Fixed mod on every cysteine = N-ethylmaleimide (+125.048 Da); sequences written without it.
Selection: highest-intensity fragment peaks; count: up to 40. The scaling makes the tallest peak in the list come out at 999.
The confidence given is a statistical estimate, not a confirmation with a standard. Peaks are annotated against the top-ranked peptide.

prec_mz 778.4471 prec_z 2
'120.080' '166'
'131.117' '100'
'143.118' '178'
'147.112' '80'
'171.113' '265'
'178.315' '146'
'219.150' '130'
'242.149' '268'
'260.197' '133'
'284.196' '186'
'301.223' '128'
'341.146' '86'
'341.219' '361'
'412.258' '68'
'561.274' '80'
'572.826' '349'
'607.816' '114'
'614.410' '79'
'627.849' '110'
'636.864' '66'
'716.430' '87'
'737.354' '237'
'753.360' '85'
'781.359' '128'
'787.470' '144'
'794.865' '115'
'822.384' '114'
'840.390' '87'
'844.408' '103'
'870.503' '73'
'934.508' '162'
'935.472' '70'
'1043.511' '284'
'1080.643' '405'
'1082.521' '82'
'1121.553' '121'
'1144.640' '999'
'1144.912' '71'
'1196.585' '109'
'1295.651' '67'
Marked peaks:
mz,ion
147.11,y1
260.20,y2
716.43,y7
787.47,y8
934.51,y9
1144.64,y11
572.83,y11²⁺
636.86,y12²⁺
171.11,b2
284.20,b3
412.26,b4
870.50,y9-CH4SO
1080.64,y11-CH4SO
627.85,y12-H2O²⁺
143.12,a2
242.15,LQ internal
341.22,VLQ internal
Possible identities: {"AVLQPIM[+15.9949]AGNTAILK": "99%"}
PTMs: oxidation on M7; Theoretical neutral mass: 1554.8803 Da; Precursor mass error: -0.5 ppm; Precursor neutral mass: 1554.880 Da; Order taken from the database: A1-V2, P5-I6, G9-I13

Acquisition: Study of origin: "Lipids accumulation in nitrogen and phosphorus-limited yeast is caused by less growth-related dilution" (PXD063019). Organisms in this study: Yarrowia lipolytica and Rhodotorula toruloides. Conditions of this sample: strain: IFO0880; material: cells; method: label-free data-dependent acquisition, Orbitrap Fusion Lumos. The proteins were cleaved with trypsin. The peptide ions were fragmented by HCD.